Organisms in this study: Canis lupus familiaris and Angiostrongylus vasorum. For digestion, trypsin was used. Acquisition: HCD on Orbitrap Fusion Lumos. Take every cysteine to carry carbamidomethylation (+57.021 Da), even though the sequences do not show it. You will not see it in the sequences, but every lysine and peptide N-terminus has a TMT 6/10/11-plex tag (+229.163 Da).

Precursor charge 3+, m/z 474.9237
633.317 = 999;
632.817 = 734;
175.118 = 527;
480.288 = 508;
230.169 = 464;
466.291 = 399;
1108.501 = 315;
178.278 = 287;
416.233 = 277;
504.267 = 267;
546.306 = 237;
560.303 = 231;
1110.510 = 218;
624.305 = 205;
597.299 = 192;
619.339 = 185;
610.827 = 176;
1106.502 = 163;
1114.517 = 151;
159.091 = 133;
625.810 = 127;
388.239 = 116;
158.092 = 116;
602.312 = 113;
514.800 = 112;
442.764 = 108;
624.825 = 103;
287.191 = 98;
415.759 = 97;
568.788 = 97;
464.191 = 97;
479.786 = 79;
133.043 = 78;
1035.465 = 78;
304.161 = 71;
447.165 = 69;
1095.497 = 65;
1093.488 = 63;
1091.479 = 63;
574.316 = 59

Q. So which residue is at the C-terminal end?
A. Arginine, i.e. R.

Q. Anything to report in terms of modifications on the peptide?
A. Negative.

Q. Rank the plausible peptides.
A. GEWKCER, near certain, 99%

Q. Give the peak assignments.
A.
immonium C(cam): 133.04
y1-NH3: 158.09
immonium W: 159.09
y1: 175.12
whole tag: 230.17
b1: 287.19
y2: 304.16
a2: 388.24
b2: 416.23
y3-NH3: 447.17
y3: 464.19
b4++: 480.29
y5++: 504.27
b5++: 560.30
y6++: 568.79
a3: 574.32
b3: 602.31
b6++: 624.83

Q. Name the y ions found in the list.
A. y1, y2, y3, y5 and y6.